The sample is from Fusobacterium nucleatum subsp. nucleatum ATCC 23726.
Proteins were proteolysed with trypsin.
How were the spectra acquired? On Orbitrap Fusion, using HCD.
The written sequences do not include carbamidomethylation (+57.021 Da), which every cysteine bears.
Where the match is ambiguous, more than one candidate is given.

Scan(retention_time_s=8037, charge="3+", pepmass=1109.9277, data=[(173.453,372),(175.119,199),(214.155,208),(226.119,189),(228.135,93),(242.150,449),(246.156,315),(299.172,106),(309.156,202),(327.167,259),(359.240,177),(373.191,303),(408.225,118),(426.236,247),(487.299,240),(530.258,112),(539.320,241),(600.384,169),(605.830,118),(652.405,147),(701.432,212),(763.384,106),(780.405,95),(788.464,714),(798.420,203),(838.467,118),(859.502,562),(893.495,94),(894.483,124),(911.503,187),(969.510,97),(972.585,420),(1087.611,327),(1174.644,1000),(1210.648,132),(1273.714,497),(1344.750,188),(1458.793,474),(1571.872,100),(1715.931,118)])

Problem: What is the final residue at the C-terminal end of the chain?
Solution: Arginine (R).

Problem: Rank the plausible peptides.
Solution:
* QLMPQTVILGEMALSGSINAVSDLASTLQIAR, 0.99

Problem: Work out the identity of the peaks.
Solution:
175.119  y(1)
214.155  a(2)
226.119  internal PQ
228.135  internal IN
242.150  b(2)
246.156  y(2)
299.172  internal INA
309.156  internal PQT-18
327.167  internal PQT
359.240  y(3)
373.191  b(3)
426.236  internal PQTV
487.299  y(4)
539.320  internal PQTVI
600.384  y(5)
652.405  internal PQTVIL
701.432  y(6)
780.405  b(7)-18
788.464  y(7)
798.420  b(7)
859.502  y(8)
893.495  b(8)-18
894.483  b(8)-17
911.503  b(8)
972.585  y(9)
1087.611  y(10)
1174.644  y(11)
1210.648  b(11)
1273.714  y(12)
1344.750  y(13)
1458.793  y(14)
1571.872  y(15)
1715.931  y(17)

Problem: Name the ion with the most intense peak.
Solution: The peak at m/z 1174.644 is assigned to y(11), which represents the last 11 residues (SDLASTLQIAR), charge 1+.